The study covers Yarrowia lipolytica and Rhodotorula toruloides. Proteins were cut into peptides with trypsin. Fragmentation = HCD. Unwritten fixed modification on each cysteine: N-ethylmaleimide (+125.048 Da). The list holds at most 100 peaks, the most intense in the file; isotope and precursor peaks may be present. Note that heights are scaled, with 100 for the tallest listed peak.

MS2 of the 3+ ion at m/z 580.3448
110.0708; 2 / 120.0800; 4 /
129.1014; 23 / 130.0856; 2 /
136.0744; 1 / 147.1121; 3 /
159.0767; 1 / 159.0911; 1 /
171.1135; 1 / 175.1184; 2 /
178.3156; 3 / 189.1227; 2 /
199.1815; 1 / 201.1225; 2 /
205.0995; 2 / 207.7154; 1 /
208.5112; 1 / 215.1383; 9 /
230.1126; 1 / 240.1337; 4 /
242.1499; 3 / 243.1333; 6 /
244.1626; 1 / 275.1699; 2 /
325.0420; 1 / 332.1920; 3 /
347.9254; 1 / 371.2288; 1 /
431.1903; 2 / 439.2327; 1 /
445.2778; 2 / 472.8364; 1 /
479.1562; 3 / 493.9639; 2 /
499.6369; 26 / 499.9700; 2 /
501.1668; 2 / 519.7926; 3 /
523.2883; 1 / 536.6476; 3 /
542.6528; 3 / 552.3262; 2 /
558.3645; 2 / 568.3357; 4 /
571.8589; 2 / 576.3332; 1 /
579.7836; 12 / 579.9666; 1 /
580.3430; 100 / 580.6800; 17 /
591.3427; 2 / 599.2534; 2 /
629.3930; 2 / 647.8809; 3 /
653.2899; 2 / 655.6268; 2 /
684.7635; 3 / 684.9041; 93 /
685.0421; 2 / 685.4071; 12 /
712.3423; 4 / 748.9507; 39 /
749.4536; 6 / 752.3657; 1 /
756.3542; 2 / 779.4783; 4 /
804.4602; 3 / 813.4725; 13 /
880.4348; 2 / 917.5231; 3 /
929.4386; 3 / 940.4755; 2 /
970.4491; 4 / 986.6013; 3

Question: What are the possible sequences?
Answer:
1. LEKPERPFLAILGGAK 0.99

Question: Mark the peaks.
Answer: y1 +K (147.1121), y3 +GA (275.1699), y4 +G (332.1920), y5 +L (445.2778), y6 +I (558.3645), y7 +A (629.3930), y10 +PFL (986.6013), y11++ +R (571.8589), y13++ +PE (684.9041), y14++ +K (748.9507), y14+++ (499.6369), y15++ +E (813.4725), y15+++ (542.6528), b2 +LE (243.1333), b3 +K (371.2288), b10++ (591.3427), b11++ +I (647.8809), y1-H2O (129.1014), y1-NH3 (130.0856), y2-NH3 (201.1225), y15-H2O++ (804.4602), a2 (215.1383), p+++ (580.3430), internal-LG (171.1135), immonium F (120.0800), y14+++ isotope (499.9700), p+++ isotope (580.6800), y13++ isotope (685.4071), y14++ isotope (749.4536)